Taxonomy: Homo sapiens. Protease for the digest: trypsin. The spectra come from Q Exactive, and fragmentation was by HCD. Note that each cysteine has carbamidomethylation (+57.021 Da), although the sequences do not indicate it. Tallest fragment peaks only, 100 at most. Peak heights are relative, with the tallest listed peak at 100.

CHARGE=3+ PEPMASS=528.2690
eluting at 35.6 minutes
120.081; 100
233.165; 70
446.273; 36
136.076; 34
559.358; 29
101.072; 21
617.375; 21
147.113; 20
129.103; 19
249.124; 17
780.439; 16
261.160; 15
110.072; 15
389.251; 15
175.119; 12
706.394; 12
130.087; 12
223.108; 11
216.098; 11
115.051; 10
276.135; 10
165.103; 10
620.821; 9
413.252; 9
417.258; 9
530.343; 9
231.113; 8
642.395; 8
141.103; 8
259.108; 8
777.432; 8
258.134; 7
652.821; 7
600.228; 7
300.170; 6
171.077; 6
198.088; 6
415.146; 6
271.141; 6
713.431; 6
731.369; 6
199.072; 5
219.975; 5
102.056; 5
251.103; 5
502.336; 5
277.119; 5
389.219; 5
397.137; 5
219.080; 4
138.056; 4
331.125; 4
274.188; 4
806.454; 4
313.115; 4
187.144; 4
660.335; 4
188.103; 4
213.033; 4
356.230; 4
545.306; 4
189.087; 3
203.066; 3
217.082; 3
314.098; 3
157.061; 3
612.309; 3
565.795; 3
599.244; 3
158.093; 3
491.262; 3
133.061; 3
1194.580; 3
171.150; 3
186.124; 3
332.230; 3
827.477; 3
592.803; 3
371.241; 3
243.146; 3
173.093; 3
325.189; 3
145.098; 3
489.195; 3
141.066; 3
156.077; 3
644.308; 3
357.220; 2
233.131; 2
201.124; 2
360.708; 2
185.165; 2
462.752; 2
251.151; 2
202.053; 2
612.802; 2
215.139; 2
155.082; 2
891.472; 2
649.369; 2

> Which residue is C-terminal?
Lysine [K].

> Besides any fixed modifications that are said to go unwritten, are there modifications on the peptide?
Yes. What should be reported: oxidation on M9 and a diglycine remnant of ubiquitin on K12.

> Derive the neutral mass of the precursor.
1581.785 Da, the result of (m/z minus 1.00728) times 3.

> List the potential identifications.
LFQSDTNAM(ox)LGK(gg)K, probability 0.99

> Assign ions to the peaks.
imm(F) 120.081 | a2 233.165 | y3 446.273 | y4 559.358 | imm(Q) 101.072 | y1 147.113 | y1-H2O 129.103 | b2 261.160 | y2 389.251 | y5 706.394 | y1-NH3 130.087 | internal-LGK(gg) 413.252 | y5-CH4SO 642.395 | y6 777.432 | y11-H2O 2+ 652.821 | y6-CH4SO 713.431 | b3 389.219 | internal-QSD 331.125 | internal-QSD-H2O 313.115 | y10 1194.580 | y7-CH4SO 827.477 | y2-H2O 371.241 | y7 891.472

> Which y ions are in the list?
y1, y2, y3, y4, y5, y6, y7 and y10.

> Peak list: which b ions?
b2 and b3.

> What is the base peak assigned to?
The identity of the m/z 120.081 peak is imm(F): the immonium ion of phenylalanine.

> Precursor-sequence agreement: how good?
Calculated m/z: 528.2680; error: +1.9 ppm.